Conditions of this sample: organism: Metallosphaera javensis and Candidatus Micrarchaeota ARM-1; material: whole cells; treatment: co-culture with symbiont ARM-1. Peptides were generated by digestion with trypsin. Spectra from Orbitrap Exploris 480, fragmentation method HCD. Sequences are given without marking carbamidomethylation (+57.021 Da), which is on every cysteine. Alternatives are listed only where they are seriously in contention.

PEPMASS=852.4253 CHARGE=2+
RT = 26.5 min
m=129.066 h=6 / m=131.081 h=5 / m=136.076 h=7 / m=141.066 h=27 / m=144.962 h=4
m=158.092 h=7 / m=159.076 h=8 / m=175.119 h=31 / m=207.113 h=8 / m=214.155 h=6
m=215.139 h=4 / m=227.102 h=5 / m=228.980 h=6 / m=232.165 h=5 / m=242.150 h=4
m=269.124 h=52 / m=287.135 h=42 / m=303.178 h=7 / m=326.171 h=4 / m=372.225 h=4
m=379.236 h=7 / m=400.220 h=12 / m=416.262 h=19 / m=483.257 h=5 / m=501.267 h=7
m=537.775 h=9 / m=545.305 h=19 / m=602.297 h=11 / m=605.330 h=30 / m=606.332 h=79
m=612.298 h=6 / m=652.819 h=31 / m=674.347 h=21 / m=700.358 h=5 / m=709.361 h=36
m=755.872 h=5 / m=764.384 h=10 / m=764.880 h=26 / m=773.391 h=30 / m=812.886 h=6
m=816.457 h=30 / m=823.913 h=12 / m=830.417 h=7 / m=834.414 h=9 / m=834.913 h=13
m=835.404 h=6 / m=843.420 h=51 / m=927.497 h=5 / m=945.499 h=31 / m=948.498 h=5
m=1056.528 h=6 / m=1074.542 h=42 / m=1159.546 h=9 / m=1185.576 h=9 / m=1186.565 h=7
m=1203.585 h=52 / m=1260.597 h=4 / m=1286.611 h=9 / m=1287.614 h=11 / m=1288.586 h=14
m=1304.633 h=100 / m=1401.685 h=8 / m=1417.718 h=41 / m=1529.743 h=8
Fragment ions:
* 175.119 = y1
* 303.178 = y2
* 416.262 = y3
* 545.305 = y4
* 674.347 = y5
* 816.457 = y6
* 945.499 = y7
* 1074.542 = y8
* 537.775 = y8^2+
* 1203.585 = y9
* 602.297 = y9^2+
* 1304.633 = y10
* 652.819 = y10^2+
* 1417.718 = y11
* 709.361 = y11^2+
* 773.391 = y12^2+
* 823.913 = y13^2+
* 159.076 = b2
* 287.135 = b3
* 400.220 = b4
* 501.267 = b5
* 1159.546 = b10
* 1288.586 = b11
* 1401.685 = b12
* 1529.743 = b13
* 158.092 = y1-NH3
* 927.497 = y7-H2O
* 1056.528 = y8-H2O
* 1185.576 = y9-H2O
* 1186.565 = y9-NH3
* 1286.611 = y10-H2O
* 1287.614 = y10-NH3
* 700.358 = y11-H2O^2+
* 764.384 = y12-H2O^2+
* 764.880 = y12-NH3^2+
* 141.066 = b2-H2O
* 269.124 = b3-H2O
* 483.257 = b5-H2O
* 612.298 = b6-H2O
* 131.081 = a2
* 372.225 = a4
* 1260.597 = a11
* 843.420 = precursor-H2O^2+
* 214.155 = int QL-CO
* 215.139 = int LT
* 242.150 = int QL
Call: GTQLTEEEK[Methyl]EELQR
Confidence: high, 90%
Elemental formula: C70H118N20O29
Cleavages seen: 13 of 13
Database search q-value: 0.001